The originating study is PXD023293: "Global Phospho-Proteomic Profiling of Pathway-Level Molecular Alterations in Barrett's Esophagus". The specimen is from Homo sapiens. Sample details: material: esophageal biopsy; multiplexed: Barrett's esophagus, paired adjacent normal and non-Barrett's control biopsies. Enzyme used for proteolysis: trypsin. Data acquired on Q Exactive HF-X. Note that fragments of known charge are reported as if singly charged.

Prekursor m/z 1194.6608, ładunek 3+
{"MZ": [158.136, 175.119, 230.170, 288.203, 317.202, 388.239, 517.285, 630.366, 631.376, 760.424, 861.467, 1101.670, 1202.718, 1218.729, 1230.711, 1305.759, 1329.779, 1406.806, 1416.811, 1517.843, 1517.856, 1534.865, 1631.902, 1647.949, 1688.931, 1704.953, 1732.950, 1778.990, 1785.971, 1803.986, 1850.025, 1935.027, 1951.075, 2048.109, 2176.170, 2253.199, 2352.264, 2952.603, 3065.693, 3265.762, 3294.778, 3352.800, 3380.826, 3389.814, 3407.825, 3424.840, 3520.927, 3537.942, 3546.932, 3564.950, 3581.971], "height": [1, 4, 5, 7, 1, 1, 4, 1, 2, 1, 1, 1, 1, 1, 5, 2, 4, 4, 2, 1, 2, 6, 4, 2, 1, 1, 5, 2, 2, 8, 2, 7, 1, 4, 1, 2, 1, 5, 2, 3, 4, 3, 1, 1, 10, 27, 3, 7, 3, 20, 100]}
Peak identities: 175.119 [y1] | 230.170 [cleaved tag] | 288.203 [y2] | 317.202 [b1] | 388.239 [b2] | 517.285 [b3] | 630.366 [b4] | 631.376 [y5] | 760.424 [y6] | 861.467 [y7] | 1101.670 [b6] | 1202.718 [a7] | 1218.729 [y8] | 1230.711 [b7] | 1305.759 [y9] | 1329.779 [b8] | 1406.806 [y10] | 1416.811 [b9] | 1517.843 [y11-NH3] | 1517.856 [b10] | 1534.865 [y11] | 1631.902 [b11] | 1647.949 [y12] | 1704.953 [a12] | 1732.950 [b12] | 1778.990 [y13] | 1785.971 [b13-H2O] | 1803.986 [b13] | 1850.025 [y14] | 1935.027 [b14] | 1951.075 [y15] | 2048.109 [b15] | 2176.170 [b16] | 2253.199 [y18] | 2352.264 [y19] | 2952.603 [y22] | 3065.693 [y23] | 3265.762 [y25] | 3294.778 [b24] | 3581.971 [prec]
Best hit: [+229.1629]-SAELNK[+229.1629]EVSTNTAMIQTSK[+229.1629]TEITELR - 99%
Modifications: a TMT 6/10/11-plex tag on the N-terminus, a TMT 6/10/11-plex tag on K6 and a TMT 6/10/11-plex tag on K19; Share of listed intensity explained: 73%; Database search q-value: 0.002; From protein: Keratin, type I cytoskeletal 13 (KRT13, P13646)